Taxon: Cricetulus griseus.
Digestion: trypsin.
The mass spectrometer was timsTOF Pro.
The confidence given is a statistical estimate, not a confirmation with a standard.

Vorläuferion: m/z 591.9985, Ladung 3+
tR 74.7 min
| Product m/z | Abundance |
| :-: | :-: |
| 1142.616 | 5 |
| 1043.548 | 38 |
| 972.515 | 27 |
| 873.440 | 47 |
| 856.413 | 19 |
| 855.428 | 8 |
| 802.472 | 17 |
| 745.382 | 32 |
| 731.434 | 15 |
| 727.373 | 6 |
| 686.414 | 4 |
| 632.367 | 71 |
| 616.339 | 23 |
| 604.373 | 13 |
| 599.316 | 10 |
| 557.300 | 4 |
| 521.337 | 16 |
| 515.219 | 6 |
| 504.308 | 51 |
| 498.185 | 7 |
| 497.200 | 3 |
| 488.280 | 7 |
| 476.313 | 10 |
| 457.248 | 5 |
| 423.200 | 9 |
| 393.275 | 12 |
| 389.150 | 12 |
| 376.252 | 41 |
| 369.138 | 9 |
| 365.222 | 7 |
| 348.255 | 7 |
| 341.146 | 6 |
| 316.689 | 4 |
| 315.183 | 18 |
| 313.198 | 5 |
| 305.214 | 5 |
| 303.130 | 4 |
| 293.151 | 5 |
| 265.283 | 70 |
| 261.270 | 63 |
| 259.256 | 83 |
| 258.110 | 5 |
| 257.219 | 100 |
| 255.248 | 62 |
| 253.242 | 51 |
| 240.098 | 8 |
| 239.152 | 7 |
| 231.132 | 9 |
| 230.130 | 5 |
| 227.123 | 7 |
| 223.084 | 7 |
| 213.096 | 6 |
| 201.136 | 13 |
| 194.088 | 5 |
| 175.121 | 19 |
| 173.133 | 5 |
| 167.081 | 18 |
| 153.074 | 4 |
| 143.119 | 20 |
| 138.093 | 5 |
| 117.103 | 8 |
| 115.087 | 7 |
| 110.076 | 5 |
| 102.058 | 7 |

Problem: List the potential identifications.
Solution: (tmtpro)-AQQVAVQEQEIAR (99%)

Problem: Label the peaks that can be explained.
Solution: y1 175.121, tag ion 305.214, a1 348.255, b1 376.252, a2 476.313, y4 488.280, b2 504.308, y5-NH3 599.316, a3 604.373, y5 616.339, b3 632.367, y6-H2O 727.373, b4 731.434, y6 745.382, b5 802.472, y7-H2O 855.428, y7-NH3 856.413, y7 873.440, y8 972.515, y9 1043.548, y10 1142.616

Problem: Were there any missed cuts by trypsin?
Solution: There are none.

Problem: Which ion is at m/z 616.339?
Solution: The ion y5 accounts for m/z 616.339: the last 5 residues (QEIAR), charge 1+.